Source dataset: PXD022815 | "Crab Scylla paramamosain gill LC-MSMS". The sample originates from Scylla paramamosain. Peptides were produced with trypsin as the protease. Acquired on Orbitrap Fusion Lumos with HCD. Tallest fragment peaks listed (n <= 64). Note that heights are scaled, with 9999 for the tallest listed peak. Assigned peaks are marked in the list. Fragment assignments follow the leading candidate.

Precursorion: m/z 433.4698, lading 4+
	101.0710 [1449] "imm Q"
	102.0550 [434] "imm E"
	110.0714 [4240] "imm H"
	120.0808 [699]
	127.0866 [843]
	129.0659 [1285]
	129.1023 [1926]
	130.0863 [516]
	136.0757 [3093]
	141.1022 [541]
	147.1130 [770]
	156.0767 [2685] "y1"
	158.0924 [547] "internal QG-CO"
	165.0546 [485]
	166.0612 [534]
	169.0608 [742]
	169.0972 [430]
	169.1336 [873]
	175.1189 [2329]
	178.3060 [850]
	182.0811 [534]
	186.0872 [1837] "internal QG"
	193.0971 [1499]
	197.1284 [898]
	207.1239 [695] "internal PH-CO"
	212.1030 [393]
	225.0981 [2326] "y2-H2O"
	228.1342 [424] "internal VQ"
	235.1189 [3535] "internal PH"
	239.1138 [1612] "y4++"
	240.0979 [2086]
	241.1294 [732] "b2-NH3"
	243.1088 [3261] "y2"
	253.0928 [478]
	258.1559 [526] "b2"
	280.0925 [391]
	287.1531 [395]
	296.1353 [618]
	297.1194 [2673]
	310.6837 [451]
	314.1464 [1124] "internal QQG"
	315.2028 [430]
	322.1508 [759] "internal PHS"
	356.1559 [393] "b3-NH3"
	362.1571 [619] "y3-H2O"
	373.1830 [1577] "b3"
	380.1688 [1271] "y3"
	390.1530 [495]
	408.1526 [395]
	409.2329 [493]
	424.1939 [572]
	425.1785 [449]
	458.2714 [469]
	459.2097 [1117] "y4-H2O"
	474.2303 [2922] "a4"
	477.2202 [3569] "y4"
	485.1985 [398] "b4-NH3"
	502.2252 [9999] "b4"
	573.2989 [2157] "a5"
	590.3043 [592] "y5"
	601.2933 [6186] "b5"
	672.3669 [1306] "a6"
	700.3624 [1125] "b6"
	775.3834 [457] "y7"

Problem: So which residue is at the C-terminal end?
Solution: H, that is, histidine.

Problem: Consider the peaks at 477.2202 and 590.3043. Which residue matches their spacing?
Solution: The residue matching the gap of 113.0841 is leucine or isoleucine (L/I), residue mass 113.0841.

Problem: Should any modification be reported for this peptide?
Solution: The answer is no.

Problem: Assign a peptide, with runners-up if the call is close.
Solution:
1. TRDEVVQQGQLPHSH	99%